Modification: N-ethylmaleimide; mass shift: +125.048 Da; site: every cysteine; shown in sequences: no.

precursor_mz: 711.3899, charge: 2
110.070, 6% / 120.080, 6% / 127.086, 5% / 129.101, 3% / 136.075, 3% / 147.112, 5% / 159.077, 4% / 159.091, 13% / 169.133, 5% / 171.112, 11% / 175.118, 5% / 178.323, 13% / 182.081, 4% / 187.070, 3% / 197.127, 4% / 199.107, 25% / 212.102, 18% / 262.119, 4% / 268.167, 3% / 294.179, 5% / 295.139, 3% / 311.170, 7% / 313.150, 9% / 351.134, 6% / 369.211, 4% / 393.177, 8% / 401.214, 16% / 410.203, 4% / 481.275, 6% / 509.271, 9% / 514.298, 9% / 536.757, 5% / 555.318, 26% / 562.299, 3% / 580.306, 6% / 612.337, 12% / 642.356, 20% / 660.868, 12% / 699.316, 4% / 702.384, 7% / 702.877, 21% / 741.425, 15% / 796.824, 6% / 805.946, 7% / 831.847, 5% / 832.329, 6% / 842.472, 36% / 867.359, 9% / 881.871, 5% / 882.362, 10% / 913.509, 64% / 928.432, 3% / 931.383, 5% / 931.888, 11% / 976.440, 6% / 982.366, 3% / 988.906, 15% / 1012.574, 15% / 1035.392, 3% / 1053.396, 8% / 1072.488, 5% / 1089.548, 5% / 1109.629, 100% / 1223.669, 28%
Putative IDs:
1. TPNPVATVQLPER: very high
PTMs: none
Calculated monoisotopic mass: 1420.7674 Da
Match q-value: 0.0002
Stretches of unproven order: P11-E12
Peaks accounted for:
169.133 → internal PV-CO
171.112 → a2
175.118 → y1
197.127 → internal PV
199.107 → b2
212.102 → internal PN
268.167 → internal PVA
295.139 → b3-H2O
311.170 → internal NPV
313.150 → b3
369.211 → internal PVAT
393.177 → b4-NH3
401.214 → y3
410.203 → b4
481.275 → a5
509.271 → b5
514.298 → y4
555.318 → y10++
562.299 → b6-H2O
580.306 → b6
612.337 → y11++
642.356 → y5
660.868 → y12++
702.384 → precursor-H2O++
702.877 → precursor-NH3++
741.425 → y6
842.472 → y7
913.509 → y8
1012.574 → y9
1109.629 → y10
1223.669 → y11

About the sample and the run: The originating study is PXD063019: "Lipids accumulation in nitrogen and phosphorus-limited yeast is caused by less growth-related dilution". The study covers Yarrowia lipolytica and Rhodotorula toruloides. Recorded for this sample: strain: IFO0880; material: cells; method: label-free data-dependent acquisition, Orbitrap Fusion Lumos. Proteins were subjected to digestion with trypsin. Fragment ions were generated by HCD.